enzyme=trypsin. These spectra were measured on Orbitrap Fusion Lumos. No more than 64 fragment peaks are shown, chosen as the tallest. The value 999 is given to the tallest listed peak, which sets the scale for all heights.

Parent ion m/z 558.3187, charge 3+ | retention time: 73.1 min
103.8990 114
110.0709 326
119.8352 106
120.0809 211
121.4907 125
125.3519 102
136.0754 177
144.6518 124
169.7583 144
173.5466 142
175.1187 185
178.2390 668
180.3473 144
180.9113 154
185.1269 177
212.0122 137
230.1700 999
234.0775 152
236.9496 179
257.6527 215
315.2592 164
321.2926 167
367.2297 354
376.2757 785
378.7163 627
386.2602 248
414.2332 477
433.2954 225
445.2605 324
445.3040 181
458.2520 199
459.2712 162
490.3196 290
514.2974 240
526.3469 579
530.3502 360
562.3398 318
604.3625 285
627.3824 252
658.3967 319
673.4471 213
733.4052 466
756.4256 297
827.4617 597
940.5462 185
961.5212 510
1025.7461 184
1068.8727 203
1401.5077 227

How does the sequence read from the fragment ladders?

The uncharged mass of the precursor at m/z 558.3187 (3+) is 1671.934 Da.

y series from the C-terminal end, starting value H2O + H+ (19.018):
y1 376.2757: +357.2579 = K(+229.16)
y2 490.3196: +114.0439 = N
y3 604.3625: +114.0429 = N
y4 733.4052: +129.0427 = E
MH+ exceeds the last y ion by 939.54, corresponding to residues left unassigned

b series, read from the N-terminus, beginning at a proton (1.007):
b1 367.2297: +366.2224 = H with the terminal +229.16
b2 514.2974: +147.0677 = F
b3 627.3824: +113.0850 = L/I
b4 756.4256: +129.0432 = E
b5 827.4617: +71.0361 = A
b6 940.5462: +113.0845 = L/I

The spectrum is assigned to [TMT6plex]-HFLEAIENNK[TMT6plex], calculated mass 1671.935 Da. The mass differences alone cannot distinguish L from I.

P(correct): 99%
Fragment assignments: 110.07 is imm. H, 120.08 is imm. F, 185.13 is int AI, 230.17 is intact tag, 257.65 is b2++, 367.23 is b1+, 376.28 is y1+, 378.72 is b4++, 414.23 is b5++, 459.27 is y6++, 490.32 is y2+, 514.30 is b2+, 604.36 is y3+, 627.38 is b3+, 733.41 is y4+, 756.43 is b4+, 827.46 is b5+, 940.55 is b6+